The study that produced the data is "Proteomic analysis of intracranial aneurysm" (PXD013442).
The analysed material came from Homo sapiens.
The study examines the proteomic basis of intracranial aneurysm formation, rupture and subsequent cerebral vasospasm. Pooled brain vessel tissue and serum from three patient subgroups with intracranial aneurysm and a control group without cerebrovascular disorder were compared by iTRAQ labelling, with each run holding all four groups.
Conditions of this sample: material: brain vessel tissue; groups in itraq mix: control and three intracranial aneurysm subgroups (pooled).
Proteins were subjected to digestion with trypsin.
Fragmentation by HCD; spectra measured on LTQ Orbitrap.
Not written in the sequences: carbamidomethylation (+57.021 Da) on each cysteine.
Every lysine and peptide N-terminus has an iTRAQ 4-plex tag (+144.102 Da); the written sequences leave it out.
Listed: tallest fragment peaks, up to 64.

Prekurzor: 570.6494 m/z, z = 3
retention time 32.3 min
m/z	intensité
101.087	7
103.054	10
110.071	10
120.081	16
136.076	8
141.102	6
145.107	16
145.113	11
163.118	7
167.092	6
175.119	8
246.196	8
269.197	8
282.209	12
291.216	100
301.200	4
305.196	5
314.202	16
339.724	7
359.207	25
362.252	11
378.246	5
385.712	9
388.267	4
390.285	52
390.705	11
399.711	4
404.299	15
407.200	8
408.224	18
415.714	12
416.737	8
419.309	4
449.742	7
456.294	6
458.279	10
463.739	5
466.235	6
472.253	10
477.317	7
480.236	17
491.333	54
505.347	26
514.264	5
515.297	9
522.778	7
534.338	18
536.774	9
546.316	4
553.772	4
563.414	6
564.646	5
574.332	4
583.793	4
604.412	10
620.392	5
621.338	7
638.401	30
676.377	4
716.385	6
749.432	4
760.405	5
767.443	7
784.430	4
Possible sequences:
#1 RTNAENEFVTIK, almost certain, 99%
Modified residues: only the fixed ones
Elemental formula: C69[13C]6H124N20[15N]2O23
Theoretical neutral mass: 1708.9352 Da
Error: -5.1 ppm
Backbone bonds with an ion: 7 of 11
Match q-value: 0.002
Protein match: Keratin, type II cytoskeletal 1 (KRT1, P04264)
Position in protein: 277-288
Taxon: Homo sapiens
Annotation:
* 120.081 = Imm-F
* 291.216 = y1
* 404.299 = y2
* 407.200 = b6-NH3^2
* 415.714 = b6^2
* 480.236 = b7^2
* 505.347 = y3
* 553.772 = b8^2
* 564.646 = prec-H2O^3
* 604.412 = y4
* 716.385 = b5